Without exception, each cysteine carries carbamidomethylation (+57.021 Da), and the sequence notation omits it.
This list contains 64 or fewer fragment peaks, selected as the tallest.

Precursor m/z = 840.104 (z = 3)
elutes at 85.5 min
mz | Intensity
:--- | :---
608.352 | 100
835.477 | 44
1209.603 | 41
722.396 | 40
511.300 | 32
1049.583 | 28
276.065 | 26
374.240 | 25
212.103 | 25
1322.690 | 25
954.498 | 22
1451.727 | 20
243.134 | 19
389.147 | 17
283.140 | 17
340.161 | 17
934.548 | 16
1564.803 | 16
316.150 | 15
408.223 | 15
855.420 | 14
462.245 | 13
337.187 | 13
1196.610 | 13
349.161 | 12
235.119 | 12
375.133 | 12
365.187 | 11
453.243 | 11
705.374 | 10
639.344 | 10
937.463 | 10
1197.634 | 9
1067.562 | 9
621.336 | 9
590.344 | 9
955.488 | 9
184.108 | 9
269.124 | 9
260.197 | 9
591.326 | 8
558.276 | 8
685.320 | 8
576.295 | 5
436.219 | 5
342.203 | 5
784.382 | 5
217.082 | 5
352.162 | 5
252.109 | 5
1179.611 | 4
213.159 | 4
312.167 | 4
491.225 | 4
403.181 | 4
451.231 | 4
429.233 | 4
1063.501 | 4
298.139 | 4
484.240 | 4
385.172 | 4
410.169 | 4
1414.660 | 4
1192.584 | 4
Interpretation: IGPNASVSEVLELCDVLNPHNIK (about even, 50%); else IGPNASVSEVLELCDVLNPHNLK (about even, 50%)
These differ only by I and L, which have the same mass.
Ion assignments for the leading candidate:
y2: 260.197
y3: 374.240
y4: 511.300
y5: 608.352
y6: 722.396
y7: 835.477
y8: 934.548
y9: 1049.583
y10: 1209.603
y11: 1322.690
y12: 1451.727
y13: 1564.803
b5: 453.243
b7: 639.344
b9: 855.420
b10: 954.498
b11: 1067.562
b12: 1196.610
y5-NH3: 591.326
y6-NH3: 705.374
y10-NH3: 1192.584
b4-NH3: 365.187
b5-NH3: 436.219
b7-H2O: 621.336
b10-NH3: 937.463
int PN-CO: 184.108
int PN: 212.103
int VL: 213.159
int SE: 217.082
int PH: 235.119
int LE: 243.134
int HN: 252.109
int GPN: 269.124
int CD: 276.065
int PNA: 283.140
int VSE-H2O: 298.139
int VSE: 316.150
int GPNA: 340.161
int EVL: 342.203
int NPH: 349.161
int CDV: 375.133
int LCD: 389.147
int SVSE: 403.181
int SEVL: 429.233
int LNPH: 462.245

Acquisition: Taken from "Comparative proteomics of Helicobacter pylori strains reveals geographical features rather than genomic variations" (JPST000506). Sample details: organism: Helicobacter pylori. Cleaved with trypsin.